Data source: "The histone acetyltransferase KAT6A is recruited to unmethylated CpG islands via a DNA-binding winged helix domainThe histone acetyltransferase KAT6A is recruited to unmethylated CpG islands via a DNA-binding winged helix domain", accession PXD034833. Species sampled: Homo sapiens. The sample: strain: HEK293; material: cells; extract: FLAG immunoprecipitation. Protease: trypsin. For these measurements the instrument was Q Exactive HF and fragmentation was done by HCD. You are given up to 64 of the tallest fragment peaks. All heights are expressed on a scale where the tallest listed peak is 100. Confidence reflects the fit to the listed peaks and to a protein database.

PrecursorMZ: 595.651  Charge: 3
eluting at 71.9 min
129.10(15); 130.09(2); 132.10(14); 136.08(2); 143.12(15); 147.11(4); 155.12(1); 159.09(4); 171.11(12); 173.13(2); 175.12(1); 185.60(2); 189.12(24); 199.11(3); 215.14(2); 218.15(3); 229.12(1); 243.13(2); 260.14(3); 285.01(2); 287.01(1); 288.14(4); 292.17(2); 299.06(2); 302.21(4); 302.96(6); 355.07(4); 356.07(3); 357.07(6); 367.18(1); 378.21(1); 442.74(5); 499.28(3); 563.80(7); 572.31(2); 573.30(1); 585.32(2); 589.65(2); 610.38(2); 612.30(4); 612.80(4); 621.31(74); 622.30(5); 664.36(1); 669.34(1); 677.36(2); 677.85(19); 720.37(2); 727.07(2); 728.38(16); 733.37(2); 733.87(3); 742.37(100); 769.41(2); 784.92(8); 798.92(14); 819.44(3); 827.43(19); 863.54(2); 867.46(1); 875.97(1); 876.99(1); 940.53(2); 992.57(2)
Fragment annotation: 132.10 = y1, 171.11 = y2-H2O, 189.12 = y2, 215.14 = internal-LE-CO, 229.12 = internal-DL, 243.13 = internal-LE, 302.21 = y3, 378.21 = b6^2, 442.74 = b7^2, 499.28 = b8^2, 563.80 = b9^2, 589.65 = parent-H2O^3, 612.30 = b10-H2O^2, 612.80 = b10-NH3^2, 621.31 = b10^2, 669.34 = b11-NH3^2, 677.85 = b11^2, 733.37 = b12-H2O^2, 733.87 = b12-NH3^2, 742.37 = b12^2, 798.92 = b13^2, 827.43 = b14^2
Shortlist:
1. RRALEEELEDLELGL	99%
Modified residues: none
Chemical formula: C76H129N21O28
Explained intensity: 68%
Bond coverage: 9 of 14
Organism: Homo sapiens
Neutral mass: 1783.931 Da
Order not fixed by the main ion series: R1-E6